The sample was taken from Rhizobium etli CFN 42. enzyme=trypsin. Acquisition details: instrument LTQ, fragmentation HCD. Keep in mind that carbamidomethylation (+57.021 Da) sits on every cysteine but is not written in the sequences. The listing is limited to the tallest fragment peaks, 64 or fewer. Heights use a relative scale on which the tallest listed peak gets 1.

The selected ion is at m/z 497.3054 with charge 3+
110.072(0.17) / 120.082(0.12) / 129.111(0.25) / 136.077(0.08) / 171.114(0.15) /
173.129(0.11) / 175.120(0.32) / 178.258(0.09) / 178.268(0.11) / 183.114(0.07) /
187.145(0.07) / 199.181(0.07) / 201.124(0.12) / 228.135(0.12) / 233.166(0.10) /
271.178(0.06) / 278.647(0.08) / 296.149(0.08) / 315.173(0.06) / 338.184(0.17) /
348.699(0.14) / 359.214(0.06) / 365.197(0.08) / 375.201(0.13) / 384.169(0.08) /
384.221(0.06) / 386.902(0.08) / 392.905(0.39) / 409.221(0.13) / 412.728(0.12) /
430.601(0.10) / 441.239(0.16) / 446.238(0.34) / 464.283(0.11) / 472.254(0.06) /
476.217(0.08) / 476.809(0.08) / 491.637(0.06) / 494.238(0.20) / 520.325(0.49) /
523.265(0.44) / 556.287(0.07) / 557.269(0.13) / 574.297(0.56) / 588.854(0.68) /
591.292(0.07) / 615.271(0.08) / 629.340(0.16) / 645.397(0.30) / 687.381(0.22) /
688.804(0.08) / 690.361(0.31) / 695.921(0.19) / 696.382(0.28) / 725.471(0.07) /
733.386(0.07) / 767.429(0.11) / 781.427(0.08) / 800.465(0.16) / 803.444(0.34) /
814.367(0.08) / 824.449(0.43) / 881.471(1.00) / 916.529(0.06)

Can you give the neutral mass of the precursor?
Multiplying (m/z − 1.00728) by 3 gives a neutral mass of 1488.894 Da.

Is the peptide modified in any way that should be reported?
Negative.

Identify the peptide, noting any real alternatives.
VTIHSARPGLIIGR
ID confidence: 0.99

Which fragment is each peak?
110.072 is imm H, 173.129 is a2, 175.120 is y1, 183.114 is b2-H2O, 201.124 is b2, 338.184 is internal IHS, 392.905 is y11^3+, 409.221 is internal IHSA, 430.601 is y12^3+, 464.283 is y13^3+, 476.809 is y9^2+, 520.325 is y10^2+, 588.854 is y11^2+, 645.397 is y12^2+, 695.921 is y13^2+, 725.471 is y7